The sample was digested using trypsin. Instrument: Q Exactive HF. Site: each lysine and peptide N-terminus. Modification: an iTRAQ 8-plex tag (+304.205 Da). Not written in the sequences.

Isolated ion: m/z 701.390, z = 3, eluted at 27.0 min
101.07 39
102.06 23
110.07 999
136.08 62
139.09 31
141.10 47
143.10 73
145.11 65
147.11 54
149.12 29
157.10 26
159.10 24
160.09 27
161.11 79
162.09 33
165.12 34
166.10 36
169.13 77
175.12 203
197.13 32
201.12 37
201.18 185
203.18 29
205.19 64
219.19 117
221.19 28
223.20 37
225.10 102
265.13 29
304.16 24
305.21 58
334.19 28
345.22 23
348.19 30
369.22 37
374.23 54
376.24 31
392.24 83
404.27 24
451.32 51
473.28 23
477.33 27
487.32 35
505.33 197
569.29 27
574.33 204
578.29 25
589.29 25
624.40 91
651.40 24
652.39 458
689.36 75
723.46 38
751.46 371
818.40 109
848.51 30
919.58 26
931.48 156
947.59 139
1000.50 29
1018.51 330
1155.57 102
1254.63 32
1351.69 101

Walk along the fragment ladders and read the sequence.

The precursor has m/z 701.390 and charge 3+, which gives a neutral mass of 2101.148 Da.

y series (read from the C-terminus; start 19.018, water plus a proton):
y1 175.12: +156.10 = R
y3 345.22: +170.10 = a gap that fits A + V, or G + L/I (order open)
y4 473.28: +128.06 = Q
y5 574.33: +101.05 = T
y6 689.36: +115.03 = D
y7 818.40: +129.04 = E
y8 931.48: +113.08 = L/I
y9 1018.51: +87.03 = S
y10 1155.57: +137.06 = H
y11 1254.63: +99.06 = V
y12 1351.69: +97.06 = P
Spacing between the final y ion and MH+: 750.47 = a stretch of undetermined residues

Reading from the N-terminal end, the b series starts at a proton (1.007):
b1 392.24: +391.23 = S with the terminal +304.21
b2 505.33: +113.09 = L/I
b3 652.39: +147.06 = F
b4 751.46: +99.07 = V
b5 848.51: +97.05 = P
b6 947.59: +99.08 = V

Partial sequence: SLFVPVHSLEDTQ<170.10>R. I and L are not distinguished.

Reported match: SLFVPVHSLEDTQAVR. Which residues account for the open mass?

The gap of 170.10 is AV, calculated 170.106.
Calculated mass 2101.147 Da; observed 2101.148 Da.

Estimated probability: 99%
Matched peaks: 175.12 y1; 345.22 y3; 473.28 y4; 574.33 y5; 689.36 y6; 818.40 y7; 931.48 y8; 1018.51 y9; 1155.57 y10; 578.29 y10²⁺; 1254.63 y11; 1351.69 y12; 392.24 b1; 505.33 b2; 652.39 b3; 751.46 b4; 848.51 b5; 947.59 b6; 1000.50 y9-H2O; 569.29 y10-H2O²⁺; 487.32 b2-H2O; 477.33 a2; 624.40 a3; 723.46 a4; 169.13 VP-CO internal; 197.13 VP internal; 201.12 SL internal; 225.10 HS internal; 334.19 PVH internal; 101.07 Q immonium; 102.06 E immonium; 110.07 H immonium; 305.21 cleaved tag